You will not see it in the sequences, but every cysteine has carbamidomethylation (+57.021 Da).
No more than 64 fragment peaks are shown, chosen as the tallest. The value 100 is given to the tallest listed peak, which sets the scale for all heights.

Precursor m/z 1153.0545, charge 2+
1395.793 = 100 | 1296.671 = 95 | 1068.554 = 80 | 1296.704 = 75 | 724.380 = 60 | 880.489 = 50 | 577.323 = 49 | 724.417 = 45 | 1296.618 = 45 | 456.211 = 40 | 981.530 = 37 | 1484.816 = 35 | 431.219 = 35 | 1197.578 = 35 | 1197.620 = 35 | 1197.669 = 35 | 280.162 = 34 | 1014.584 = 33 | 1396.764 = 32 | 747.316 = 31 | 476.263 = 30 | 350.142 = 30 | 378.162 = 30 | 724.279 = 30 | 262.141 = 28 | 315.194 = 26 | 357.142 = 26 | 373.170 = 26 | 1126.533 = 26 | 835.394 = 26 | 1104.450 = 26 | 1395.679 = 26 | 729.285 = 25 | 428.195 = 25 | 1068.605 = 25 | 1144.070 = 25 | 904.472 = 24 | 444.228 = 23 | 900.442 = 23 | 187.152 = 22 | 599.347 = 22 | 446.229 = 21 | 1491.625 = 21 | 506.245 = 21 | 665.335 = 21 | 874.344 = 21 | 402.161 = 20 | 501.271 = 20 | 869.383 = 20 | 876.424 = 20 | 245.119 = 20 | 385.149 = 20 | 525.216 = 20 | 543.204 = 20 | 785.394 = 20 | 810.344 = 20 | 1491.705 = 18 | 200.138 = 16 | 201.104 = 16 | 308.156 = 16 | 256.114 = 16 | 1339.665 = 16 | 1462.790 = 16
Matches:
1. WSETGADYVVESTGVFTTIDK (fairly high)
Modifications: none; Elemental formula: C103H153N23O37; Calculated mass: 2304.0798 Da; Precursor mass error: +6.4 ppm; Backbone bonds with an ion: 9 of 20; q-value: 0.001; Neutral mass: 2304.094 Da; Order not shown by the fragments: W1-V9, G14-V15, T18-I19, D20-K21
Fragment matches:
- y2-NH3+, 245.119
- b2-H2O+, 256.114
- y2+, 262.141
- b3-H2O+, 385.149
- internal TTID, 431.219
- y4+, 476.263
- y5+, 577.323
- y6+, 724.380
- b7-H2O+, 729.285
- y8+, 880.489
- y9+, 981.530
- y10+, 1068.554
- precursor-H2O++, 1144.070
- y11+, 1197.620
- y12+, 1296.671

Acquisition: The protease here was trypsin.